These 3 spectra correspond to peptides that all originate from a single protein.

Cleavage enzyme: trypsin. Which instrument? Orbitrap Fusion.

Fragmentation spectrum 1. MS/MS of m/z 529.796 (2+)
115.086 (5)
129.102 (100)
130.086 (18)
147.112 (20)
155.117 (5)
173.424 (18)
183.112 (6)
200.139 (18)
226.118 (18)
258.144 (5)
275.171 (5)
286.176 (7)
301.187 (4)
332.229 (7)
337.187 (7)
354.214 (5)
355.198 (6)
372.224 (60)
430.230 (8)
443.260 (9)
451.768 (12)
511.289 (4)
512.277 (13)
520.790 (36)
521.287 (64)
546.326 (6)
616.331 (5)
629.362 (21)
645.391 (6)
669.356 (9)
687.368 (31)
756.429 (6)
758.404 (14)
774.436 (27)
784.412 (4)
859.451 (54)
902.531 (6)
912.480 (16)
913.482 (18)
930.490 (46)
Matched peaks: y1+ at 147.112; y2+ at 275.171; y3+ at 372.224; y4+ at 443.260; y6+ at 629.362; y7+ at 758.404; y8+ at 859.451; y9+ at 930.490; b2+ at 200.139; b3+ at 301.187; b4+ at 430.230; b6+ at 616.331; b7+ at 687.368; b8+ at 784.412; b9+ at 912.480; y1-H2O+ at 129.102; y1-NH3+ at 130.086; y2-NH3+ at 258.144; y3-H2O+ at 354.214; y3-NH3+ at 355.198; b2-NH3+ at 183.112; b5-H2O+ at 511.289; b5-NH3+ at 512.277; b7-H2O+ at 669.356; a8+ at 756.429; precursor-H2O++ at 520.790; precursor-NH3++ at 521.287; internal PQ at 226.118; b9+ isotope at 913.482
ID: KATEVSAPQK, 99%

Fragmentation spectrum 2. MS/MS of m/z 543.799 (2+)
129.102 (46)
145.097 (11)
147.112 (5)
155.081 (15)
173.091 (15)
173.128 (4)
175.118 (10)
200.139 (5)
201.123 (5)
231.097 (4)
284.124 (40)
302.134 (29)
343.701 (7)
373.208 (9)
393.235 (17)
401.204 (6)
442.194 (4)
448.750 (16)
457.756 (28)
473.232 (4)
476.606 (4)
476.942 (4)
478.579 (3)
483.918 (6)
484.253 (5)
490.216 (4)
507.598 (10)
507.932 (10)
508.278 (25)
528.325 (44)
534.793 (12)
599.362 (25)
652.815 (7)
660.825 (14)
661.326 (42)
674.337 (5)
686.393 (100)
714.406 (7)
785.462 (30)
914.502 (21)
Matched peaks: y1+ at 175.118; y4+ at 528.325; y5+ at 599.362; y6+ at 686.393; y6++ at 343.701; y7+ at 785.462; y7++ at 393.235; y8+ at 914.502; y8++ at 457.756; y9++ at 508.278; b2+ at 173.091; b3+ at 302.134; b4+ at 401.204; y8-H2O++ at 448.750; b2-H2O+ at 155.081; b3-H2O+ at 284.124; a2+ at 145.097; a4+ at 373.208; precursor-H2O++ at 534.793; internal TE at 231.097
ID: ATEVSAPQKR, 99%

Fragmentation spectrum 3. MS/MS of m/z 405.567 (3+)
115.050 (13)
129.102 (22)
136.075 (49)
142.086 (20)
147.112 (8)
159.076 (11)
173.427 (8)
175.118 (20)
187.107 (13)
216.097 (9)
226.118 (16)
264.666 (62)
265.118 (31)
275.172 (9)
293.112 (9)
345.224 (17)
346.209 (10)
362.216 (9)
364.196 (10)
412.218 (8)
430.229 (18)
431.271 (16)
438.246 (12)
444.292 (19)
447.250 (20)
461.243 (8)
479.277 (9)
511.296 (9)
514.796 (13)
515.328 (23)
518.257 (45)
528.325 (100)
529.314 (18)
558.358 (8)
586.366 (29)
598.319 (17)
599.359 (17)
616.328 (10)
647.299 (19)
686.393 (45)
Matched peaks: y1+ at 175.118; y3+ at 431.271; y4+ at 528.325; y4++ at 264.666; y5+ at 599.359; y6+ at 686.393; b4+ at 430.229; b6+ at 616.328; b4-H2O+ at 412.218; b6-H2O+ at 598.319
ID: KATEVSAPQKR, 99%

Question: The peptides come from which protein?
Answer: Small ribosomal subunit protein uS12 (rpsL, A0A3E2VS61, Enterocloster citroniae).

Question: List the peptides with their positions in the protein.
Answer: KATEVSAPQK (34-43), KATEVSAPQKR (34-44), ATEVSAPQKR (35-44).

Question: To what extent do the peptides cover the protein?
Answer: They cover 8% of the protein, 11 of its 139 residues.